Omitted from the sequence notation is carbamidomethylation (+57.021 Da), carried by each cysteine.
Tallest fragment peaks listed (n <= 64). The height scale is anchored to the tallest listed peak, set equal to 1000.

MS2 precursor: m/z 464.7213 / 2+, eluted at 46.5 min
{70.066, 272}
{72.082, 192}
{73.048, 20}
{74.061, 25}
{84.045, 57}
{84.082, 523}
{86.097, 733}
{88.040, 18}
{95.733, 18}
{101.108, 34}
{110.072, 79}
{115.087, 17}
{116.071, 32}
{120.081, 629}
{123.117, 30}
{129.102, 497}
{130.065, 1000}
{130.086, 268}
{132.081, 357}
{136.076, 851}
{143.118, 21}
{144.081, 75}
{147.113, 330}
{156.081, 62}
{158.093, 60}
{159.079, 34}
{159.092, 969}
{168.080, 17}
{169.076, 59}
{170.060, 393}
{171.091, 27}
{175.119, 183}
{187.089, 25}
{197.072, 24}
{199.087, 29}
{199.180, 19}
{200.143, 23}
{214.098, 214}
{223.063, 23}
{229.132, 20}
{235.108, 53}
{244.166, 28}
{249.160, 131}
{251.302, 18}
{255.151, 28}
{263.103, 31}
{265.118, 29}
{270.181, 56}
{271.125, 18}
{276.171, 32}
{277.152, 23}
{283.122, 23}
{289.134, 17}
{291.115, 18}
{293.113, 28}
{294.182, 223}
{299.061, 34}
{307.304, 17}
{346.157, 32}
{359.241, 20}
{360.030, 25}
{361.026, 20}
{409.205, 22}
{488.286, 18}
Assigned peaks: {"147.113": "y1", "294.182": "y2", "409.205": "y3", "129.102": "y1-H2O", "130.086": "y1-NH3", "276.171": "y2-H2O", "277.152": "y2-NH3", "84.082": "K-NH3 immonium", "88.040": "D immonium", "101.108": "K immonium", "120.081": "F immonium", "159.092": "W immonium"}
ID: WWFDFK (more likely than not, 70%)
Neutral mass: 927.428 Da

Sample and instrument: Species of origin: Homo sapiens. Sample conditions: material: urinary exosomes. Proteins were cut into peptides with trypsin. Fragmentation technique: HCD.